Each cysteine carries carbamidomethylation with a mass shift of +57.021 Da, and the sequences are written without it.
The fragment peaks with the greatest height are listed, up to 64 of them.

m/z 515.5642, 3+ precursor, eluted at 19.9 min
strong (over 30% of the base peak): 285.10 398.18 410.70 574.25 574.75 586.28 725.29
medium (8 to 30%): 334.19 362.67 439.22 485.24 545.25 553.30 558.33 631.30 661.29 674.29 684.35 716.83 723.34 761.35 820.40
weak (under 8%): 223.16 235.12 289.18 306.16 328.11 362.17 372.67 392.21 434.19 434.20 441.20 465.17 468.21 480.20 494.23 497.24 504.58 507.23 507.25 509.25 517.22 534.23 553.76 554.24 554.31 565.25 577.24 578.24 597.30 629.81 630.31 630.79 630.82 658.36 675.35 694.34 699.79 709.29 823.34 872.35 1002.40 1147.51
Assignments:
m/z 439.22: y3 +YEK
m/z 586.28: y4 +F
m/z 723.34: y5 +H
m/z 362.17: y5(2+)
m/z 820.40: y6 +P
m/z 410.70: y6(2+)
m/z 468.21: y7(2+) +D
m/z 1147.51: y9 +PD
m/z 574.25: y9(2+)
m/z 630.79: y10(2+) +I
m/z 285.10: b2 +M[Oxidation]H
m/z 398.18: b3 +I
m/z 725.29: b6 +PDD
m/z 480.20: b8(2+) +PH
m/z 699.79: b11(2+) +FYE
m/z 517.22: y8-NH3(2+)
m/z 565.25: y9-H2O(2+)
m/z 334.19: b3-CH4SO
m/z 661.29: b6-CH4SO
m/z 494.23: prec-CH4SO(3+)
m/z 328.11: int. PDD
m/z 441.20: int. IPDD
m/z 545.25: int. PHFY
m/z 577.24: int. HFYE
m/z 674.29: int. PHFYE
m/z 709.29: int. PDDPHF
Suggested sequence: M[Oxidation]HIPDDPHFYEK
Match confidence: very high, 99%
Formula: C70H97N17O21S; Theoretical neutral mass: 1543.6766 Da; Precursor error: -3.7 ppm; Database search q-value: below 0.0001; Precursor neutral mass: 1543.671 Da; Order taken from the database: M1-H2, P4-D5, Y10-E11
Further peaks fit a co-eluting peptide: AREQFEVMSYKR [z=3] - b4 485.24, y4 553.30, y5 684.35, b6 761.35

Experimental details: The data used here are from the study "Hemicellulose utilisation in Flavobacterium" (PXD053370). Organism: Flavobacterium sp. F52. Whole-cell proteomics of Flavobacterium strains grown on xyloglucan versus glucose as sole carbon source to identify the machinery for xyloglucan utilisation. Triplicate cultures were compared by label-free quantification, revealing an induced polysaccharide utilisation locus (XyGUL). Sample conditions: strain: DSM2064 (UW101); material: whole cells; medium: minimal A medium with glucose. Protein digestion was performed with trypsin. Tandem mass spectra were obtained on Orbitrap Fusion.